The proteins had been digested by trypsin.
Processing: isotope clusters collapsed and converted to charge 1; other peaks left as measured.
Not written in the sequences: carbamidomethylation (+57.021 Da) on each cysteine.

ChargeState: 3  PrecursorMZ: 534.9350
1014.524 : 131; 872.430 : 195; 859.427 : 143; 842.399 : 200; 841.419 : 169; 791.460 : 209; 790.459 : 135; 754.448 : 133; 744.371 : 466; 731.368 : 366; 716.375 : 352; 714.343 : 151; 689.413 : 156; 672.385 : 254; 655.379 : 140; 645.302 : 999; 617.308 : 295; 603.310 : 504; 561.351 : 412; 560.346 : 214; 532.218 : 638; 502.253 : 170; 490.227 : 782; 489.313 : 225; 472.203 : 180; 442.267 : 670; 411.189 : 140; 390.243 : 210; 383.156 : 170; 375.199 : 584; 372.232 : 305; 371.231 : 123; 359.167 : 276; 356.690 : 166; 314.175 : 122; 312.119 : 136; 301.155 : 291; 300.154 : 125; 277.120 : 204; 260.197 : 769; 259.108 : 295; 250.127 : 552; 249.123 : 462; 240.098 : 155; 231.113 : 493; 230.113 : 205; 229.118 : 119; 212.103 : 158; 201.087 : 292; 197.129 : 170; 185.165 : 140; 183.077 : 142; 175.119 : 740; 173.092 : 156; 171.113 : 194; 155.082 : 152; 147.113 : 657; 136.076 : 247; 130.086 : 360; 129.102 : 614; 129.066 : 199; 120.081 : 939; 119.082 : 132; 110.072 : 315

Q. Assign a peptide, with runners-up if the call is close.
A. MRDELVQQIDAER
Confidence: 0.99

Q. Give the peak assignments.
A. y1 = 175.119 | y3 = 375.199 | y4 = 490.227 | y5 = 603.310 | y6 = 731.368 | y7 = 859.427 | b4 = 532.218 | b5 = 645.302 | b6 = 744.371 | b7 = 872.430 | y6-NH3 = 714.343 | y7-H2O = 841.419 | y7-NH3 = 842.399 | a5 = 617.308 | a6 = 716.375 | internal IDA = 300.154

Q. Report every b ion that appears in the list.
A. b4, b5, b6 and b7.

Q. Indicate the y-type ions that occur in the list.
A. y1, y3, y4, y5, y6 and y7.